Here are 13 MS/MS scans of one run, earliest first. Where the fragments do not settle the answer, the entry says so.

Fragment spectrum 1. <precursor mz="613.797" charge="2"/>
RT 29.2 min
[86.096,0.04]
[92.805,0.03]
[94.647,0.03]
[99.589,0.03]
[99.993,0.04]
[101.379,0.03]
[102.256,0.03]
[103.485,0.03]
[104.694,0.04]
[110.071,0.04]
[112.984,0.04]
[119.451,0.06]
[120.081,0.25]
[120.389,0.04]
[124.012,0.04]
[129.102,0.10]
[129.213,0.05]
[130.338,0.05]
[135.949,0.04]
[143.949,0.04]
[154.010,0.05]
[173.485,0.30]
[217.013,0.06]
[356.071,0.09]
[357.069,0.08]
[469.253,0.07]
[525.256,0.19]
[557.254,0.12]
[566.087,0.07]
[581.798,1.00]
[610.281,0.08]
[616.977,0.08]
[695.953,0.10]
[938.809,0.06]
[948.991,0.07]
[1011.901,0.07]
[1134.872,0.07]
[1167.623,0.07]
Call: none found

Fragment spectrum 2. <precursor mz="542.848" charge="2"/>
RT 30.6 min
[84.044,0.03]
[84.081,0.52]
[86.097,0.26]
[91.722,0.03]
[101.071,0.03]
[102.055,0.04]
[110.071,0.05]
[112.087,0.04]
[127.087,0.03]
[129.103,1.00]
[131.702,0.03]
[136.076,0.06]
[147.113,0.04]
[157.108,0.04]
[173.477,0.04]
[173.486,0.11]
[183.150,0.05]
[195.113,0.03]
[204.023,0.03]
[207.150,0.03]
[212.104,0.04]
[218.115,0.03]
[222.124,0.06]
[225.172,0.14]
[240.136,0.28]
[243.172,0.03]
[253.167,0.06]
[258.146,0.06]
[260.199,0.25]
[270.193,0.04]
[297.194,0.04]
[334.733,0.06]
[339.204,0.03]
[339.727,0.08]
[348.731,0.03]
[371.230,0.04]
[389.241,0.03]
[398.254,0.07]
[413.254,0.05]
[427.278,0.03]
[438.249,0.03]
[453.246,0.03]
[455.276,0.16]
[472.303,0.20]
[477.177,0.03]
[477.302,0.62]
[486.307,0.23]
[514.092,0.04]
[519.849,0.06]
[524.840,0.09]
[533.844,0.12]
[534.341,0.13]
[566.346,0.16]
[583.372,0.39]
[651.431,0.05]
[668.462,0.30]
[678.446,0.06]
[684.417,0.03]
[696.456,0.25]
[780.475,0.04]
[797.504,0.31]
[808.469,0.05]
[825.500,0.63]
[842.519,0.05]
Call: RLQGKIEKL 98%
Fragment annotation: 84.044 [immonium E-H2O] | 84.081 [immonium K-NH3] | 86.097 [immonium L/I] | 101.071 [immonium Q] | 102.055 [immonium E] | 112.087 [immonium R-NH3] | 240.136 [internal EK-H2O] | 243.172 [y(2)-NH3+] | 253.167 [b(2)-NH3+] | 258.146 [internal EK] | 260.199 [y(2)+] | 270.193 [b(2)+] | 339.727 [b(6)-H2O++] | 348.731 [b(6)++] | 371.230 [y(3)-H2O+] | 389.241 [y(3)+] | 398.254 [b(3)+] | 413.254 [b(7)++] | 427.278 [a(4)+] | 438.249 [b(4)-NH3+] | 455.276 [b(4)+] | 477.302 [b(8)++] | 533.844 [precursor-H2O++] | 534.341 [precursor-NH3++] | 566.346 [b(5)-NH3+] | 583.372 [b(5)+] | 668.462 [a(6)+] | 678.446 [b(6)-H2O+] | 696.456 [b(6)+] | 797.504 [a(7)+] | 808.469 [b(7)-NH3+] | 825.500 [b(7)+]

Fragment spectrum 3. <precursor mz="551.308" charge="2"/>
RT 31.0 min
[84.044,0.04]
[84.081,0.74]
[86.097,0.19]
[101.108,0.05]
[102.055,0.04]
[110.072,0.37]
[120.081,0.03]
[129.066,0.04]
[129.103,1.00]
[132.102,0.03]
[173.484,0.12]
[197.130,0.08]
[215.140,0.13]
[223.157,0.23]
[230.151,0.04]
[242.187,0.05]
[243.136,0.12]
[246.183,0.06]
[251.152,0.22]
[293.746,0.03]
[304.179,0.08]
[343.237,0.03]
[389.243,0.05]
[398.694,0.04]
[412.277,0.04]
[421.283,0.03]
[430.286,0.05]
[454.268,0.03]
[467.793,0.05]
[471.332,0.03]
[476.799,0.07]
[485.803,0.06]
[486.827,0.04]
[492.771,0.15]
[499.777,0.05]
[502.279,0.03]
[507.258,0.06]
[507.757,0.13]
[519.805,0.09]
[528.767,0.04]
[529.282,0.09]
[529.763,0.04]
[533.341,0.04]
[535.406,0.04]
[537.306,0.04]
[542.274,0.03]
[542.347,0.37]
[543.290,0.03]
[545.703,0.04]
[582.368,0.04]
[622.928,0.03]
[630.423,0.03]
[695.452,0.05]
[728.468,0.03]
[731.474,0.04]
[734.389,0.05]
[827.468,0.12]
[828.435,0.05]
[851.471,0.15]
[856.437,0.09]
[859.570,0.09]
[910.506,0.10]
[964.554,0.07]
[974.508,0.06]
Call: HLAKDSGFKV 90%
Fragment annotation: 84.081 [immonium K-NH3] | 86.097 [immonium L/I] | 101.108 [immonium K] | 110.072 [immonium H] | 120.081 [immonium F] | 223.157 [a(2)+] | 246.183 [y(2)+] | 251.152 [b(2)+] | 304.179 [b(3)-H2O+] | 492.771 [b(9)++] | 537.306 [y(5)+] | 851.471 [y(8)+] | 856.437 [b(8)+] | 964.554 [y(9)+]

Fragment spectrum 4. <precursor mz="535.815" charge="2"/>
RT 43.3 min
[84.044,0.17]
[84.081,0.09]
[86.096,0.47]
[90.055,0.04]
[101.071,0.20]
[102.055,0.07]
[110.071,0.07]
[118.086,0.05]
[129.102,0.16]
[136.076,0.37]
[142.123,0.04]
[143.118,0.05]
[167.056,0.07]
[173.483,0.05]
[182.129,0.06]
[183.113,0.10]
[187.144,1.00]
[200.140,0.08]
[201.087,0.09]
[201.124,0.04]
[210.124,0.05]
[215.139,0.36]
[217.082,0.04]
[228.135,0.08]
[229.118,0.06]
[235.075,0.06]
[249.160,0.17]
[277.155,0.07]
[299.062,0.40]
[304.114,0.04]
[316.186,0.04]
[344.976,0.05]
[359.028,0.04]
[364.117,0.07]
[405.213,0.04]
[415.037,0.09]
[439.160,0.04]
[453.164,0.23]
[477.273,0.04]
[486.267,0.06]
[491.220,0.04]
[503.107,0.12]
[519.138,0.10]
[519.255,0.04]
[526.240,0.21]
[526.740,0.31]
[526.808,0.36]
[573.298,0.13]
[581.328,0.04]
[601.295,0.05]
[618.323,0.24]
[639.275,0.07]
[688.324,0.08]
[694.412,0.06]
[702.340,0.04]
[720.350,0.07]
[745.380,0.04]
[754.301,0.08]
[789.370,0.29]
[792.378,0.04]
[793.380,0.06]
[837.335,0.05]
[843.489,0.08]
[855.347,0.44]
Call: none found

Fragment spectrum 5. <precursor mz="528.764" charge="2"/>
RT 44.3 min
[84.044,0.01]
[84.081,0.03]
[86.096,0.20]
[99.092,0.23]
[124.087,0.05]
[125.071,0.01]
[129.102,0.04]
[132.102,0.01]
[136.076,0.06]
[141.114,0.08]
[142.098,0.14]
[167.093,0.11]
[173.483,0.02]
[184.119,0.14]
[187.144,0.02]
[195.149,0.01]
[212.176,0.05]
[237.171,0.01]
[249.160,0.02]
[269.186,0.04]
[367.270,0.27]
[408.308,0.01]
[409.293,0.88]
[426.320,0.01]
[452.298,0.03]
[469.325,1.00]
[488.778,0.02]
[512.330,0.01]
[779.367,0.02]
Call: none found

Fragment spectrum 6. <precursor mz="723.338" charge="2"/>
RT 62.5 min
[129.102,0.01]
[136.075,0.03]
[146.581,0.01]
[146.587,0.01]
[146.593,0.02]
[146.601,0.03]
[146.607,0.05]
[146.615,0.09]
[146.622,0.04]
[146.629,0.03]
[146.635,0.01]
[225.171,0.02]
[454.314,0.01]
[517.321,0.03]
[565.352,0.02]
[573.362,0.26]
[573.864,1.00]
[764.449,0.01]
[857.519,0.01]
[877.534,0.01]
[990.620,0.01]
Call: unknown

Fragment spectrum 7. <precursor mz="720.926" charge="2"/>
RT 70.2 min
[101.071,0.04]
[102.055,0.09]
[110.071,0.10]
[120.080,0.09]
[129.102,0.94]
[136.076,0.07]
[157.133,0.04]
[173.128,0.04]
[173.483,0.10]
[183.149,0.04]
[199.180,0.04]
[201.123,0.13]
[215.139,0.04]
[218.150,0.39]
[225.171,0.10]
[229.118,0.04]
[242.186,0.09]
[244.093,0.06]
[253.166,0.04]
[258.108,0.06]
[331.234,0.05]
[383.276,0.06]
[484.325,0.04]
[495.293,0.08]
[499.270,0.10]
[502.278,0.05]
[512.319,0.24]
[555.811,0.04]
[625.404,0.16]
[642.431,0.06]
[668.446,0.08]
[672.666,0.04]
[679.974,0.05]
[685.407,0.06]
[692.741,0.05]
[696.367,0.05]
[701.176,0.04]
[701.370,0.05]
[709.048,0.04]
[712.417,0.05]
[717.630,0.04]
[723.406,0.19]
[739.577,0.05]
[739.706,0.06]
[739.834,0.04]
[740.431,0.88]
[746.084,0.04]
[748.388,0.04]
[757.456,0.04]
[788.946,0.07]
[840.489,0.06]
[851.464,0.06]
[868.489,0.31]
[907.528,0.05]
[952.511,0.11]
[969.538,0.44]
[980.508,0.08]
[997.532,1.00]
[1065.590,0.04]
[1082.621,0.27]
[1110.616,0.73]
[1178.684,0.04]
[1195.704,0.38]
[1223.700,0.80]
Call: RILELDQELIKA 99%
Fragment annotation: 101.071 [immonium Q] | 102.055 [immonium E] | 201.123 [y(2)-NH3+] | 218.150 [y(2)+] | 229.118 [internal LD] | 242.186 [internal IK] | 244.093 [internal DQ] | 253.166 [b(2)-NH3+] | 258.108 [internal QE] | 331.234 [y(3)+] | 383.276 [b(3)+] | 484.325 [a(4)+] | 495.293 [b(4)-NH3+] | 499.270 [b(8)++] | 512.319 [b(4)+] | 555.811 [b(9)++] | 625.404 [b(5)+] | 712.417 [precursor-NH3++] | 723.406 [b(6)-NH3+] | 740.431 [b(6)+] | 840.489 [a(7)+] | 851.464 [b(7)-NH3+] | 868.489 [b(7)+] | 969.538 [a(8)+] | 980.508 [b(8)-NH3+] | 997.532 [b(8)+] | 1082.621 [a(9)+] | 1110.616 [b(9)+] | 1195.704 [a(10)+] | 1223.700 [b(10)+]

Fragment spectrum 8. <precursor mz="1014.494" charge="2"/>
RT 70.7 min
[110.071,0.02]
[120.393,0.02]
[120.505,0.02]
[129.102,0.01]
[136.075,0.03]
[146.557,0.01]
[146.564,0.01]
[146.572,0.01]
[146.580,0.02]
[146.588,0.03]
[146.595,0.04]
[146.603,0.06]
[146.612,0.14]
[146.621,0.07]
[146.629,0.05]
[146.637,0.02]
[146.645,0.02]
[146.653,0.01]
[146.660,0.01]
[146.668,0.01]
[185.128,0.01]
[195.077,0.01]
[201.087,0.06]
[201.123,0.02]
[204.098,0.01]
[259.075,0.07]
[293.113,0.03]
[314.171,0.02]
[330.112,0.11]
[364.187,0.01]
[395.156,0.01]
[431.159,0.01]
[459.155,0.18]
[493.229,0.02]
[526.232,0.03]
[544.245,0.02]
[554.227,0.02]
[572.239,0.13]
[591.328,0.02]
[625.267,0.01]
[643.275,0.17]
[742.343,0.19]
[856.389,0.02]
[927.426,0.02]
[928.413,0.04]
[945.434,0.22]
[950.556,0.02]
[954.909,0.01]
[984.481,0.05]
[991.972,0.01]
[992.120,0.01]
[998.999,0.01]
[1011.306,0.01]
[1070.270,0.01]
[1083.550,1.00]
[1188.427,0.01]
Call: no peptide assigned

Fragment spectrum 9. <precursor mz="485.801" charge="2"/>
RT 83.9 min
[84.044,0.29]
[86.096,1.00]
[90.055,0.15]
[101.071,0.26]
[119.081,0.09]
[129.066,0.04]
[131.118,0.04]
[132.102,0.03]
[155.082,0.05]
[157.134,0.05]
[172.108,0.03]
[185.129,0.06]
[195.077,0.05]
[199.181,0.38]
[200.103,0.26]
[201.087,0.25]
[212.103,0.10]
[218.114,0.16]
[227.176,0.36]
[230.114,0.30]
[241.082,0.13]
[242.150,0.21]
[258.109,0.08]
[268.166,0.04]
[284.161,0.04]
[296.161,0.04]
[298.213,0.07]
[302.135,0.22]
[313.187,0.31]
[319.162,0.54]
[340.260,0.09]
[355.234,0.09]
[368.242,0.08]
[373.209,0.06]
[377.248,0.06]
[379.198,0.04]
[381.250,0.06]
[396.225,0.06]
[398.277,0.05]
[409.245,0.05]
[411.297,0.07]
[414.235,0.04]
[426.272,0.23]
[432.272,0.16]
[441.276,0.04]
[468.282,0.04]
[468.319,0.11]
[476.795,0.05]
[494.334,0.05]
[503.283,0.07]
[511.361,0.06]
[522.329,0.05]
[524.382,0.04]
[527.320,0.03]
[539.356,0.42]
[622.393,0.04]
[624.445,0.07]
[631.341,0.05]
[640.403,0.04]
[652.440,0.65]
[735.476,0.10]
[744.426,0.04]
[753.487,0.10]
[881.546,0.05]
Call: QLLLATLQA 90%; LALVAATLQA 10%
Fragment annotation (first sequence): 84.044 [immonium Q-NH3] | 86.096 [immonium L/I] | 90.055 [y(1)+] | 101.071 [a(1)+] | 200.103 [y(2)-H2O+] | 201.087 [y(2)-NH3+] | 218.114 [y(2)+] | 242.150 [b(2)+] | 298.213 [internal LLA] | 313.187 [y(3)-H2O+] | 340.260 [internal LLL] | 355.234 [b(3)+] | 411.297 [internal LLLA] | 414.235 [y(4)-H2O+] | 468.319 [b(4)+] | 476.795 [precursor-H2O++] | 503.283 [y(5)+] | 511.361 [a(5)+] | 522.329 [b(5)-NH3+] | 539.356 [b(5)+] | 622.393 [b(6)-H2O+] | 640.403 [b(6)+] | 735.476 [b(7)-H2O+] | 753.487 [b(7)+] | 881.546 [b(8)+]

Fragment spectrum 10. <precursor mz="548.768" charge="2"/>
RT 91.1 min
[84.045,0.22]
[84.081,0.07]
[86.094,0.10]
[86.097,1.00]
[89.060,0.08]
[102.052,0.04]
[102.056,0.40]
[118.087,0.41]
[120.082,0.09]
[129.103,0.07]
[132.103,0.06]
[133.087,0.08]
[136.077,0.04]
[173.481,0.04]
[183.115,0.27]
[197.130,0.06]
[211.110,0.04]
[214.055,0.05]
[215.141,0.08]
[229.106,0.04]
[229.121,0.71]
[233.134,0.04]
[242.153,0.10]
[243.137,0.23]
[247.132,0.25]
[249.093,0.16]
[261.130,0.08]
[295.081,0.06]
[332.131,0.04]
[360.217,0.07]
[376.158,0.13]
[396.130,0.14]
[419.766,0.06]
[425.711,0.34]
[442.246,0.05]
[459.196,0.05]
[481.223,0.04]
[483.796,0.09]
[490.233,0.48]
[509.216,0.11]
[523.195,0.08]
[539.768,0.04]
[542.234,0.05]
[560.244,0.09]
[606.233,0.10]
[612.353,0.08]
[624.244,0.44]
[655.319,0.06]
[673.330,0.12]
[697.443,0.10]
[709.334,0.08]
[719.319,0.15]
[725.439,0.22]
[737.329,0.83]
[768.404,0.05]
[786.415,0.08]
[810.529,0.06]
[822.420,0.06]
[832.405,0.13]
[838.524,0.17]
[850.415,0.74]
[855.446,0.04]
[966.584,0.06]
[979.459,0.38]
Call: no reliable match

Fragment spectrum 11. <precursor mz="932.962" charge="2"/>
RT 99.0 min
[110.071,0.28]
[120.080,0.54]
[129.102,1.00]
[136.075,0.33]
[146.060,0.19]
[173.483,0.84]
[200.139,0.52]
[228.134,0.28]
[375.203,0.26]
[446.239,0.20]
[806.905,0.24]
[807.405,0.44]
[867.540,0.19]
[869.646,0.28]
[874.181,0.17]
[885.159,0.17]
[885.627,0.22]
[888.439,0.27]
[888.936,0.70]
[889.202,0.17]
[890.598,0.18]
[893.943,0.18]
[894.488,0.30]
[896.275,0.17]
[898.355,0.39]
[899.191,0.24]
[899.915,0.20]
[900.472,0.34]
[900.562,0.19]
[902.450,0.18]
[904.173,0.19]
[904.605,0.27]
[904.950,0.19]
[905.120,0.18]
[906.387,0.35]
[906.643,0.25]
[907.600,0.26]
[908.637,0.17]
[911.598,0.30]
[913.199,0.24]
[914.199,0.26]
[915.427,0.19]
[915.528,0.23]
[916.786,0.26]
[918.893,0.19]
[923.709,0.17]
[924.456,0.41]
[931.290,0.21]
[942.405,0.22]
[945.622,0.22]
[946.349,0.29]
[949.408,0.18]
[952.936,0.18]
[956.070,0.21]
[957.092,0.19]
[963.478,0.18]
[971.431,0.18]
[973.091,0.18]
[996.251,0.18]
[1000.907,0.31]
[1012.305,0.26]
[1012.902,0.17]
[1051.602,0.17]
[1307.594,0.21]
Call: no confident match

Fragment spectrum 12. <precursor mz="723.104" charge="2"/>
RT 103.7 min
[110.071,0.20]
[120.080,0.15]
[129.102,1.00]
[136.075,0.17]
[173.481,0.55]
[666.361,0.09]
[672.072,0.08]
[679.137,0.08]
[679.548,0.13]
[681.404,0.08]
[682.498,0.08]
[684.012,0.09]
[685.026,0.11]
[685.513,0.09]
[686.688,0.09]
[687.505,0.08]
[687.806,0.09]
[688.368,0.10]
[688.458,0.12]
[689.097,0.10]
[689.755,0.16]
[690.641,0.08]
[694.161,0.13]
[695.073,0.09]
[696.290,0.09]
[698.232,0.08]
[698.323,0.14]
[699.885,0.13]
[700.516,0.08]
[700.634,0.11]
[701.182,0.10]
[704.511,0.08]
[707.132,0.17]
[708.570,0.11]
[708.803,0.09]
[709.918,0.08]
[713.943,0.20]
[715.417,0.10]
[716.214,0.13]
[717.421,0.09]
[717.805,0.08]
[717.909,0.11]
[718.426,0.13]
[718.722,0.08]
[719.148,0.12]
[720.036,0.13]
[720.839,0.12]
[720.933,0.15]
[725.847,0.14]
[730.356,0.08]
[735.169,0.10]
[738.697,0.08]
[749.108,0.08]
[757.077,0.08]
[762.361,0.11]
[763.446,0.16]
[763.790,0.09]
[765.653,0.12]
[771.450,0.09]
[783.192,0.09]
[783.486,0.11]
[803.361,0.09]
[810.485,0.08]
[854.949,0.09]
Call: unassigned

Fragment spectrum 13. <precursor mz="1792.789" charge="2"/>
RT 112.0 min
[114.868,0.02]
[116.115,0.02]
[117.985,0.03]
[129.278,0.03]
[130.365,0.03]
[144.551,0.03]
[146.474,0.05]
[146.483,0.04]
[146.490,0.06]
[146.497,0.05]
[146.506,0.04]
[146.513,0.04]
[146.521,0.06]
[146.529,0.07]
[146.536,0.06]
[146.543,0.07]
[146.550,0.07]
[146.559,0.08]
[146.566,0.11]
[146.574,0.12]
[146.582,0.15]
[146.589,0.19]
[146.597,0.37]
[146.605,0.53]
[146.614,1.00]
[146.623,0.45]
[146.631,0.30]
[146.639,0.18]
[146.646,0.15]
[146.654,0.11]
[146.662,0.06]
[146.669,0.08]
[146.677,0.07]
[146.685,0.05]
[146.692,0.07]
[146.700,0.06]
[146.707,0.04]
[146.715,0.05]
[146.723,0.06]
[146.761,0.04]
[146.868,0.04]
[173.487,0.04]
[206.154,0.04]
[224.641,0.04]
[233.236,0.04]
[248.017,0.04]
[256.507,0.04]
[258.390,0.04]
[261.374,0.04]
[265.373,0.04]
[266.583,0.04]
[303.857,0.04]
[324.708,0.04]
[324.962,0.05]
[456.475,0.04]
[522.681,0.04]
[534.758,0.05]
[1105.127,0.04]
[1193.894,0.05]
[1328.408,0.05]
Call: not identified

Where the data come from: The sample analysed here came from Homo sapiens. The workflow contained no protease digestion step. Instrument: Orbitrap Fusion, HCD.